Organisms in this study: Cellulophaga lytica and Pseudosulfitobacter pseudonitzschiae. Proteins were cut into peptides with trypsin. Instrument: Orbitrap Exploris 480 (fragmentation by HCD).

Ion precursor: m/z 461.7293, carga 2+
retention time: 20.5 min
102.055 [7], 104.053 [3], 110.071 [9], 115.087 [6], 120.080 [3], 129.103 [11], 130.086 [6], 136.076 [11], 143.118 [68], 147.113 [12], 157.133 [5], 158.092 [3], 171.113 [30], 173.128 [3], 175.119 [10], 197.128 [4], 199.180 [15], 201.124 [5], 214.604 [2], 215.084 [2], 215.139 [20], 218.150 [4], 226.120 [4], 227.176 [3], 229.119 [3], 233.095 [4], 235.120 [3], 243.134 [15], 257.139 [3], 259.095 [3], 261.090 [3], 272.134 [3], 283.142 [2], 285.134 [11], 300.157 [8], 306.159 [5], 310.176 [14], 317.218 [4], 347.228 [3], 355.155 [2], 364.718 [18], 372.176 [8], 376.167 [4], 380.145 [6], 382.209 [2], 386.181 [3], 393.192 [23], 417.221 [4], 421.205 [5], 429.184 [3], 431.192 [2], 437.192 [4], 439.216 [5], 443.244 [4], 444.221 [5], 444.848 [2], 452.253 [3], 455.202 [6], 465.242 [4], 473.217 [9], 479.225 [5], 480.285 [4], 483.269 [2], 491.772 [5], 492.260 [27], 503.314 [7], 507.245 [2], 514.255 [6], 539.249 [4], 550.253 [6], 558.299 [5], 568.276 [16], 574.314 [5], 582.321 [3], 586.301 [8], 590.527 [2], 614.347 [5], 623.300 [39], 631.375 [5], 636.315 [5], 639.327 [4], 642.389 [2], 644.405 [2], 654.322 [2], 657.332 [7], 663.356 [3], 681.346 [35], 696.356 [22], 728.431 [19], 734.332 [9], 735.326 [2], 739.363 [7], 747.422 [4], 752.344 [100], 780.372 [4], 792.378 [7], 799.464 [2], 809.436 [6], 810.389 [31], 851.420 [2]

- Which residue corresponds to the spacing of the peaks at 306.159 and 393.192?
  Difference 87.033, in line with serine (S) (residue mass 87.032).

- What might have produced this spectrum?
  {"AVEMVSMR": "very strong"}

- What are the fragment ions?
  y6 752.34
a2 143.12
y5 623.30
b2 171.11
y4 492.26
y3 393.19
y1 175.12
y6-H2O 734.33
b3 300.16
imm. E 102.06
y2 306.16
y3-NH3 376.17
imm. M 104.05
y1-NH3 158.09
b4 431.19
Looks chimeric with: HFTSIAPQGVTVK (3+, m/z 462.26): y1 147.11, b2 285.13, y3 347.23, b3 386.18, b4 473.22, b5 586.30, y6 631.38, b6 657.33, y7 728.43, y8 799.46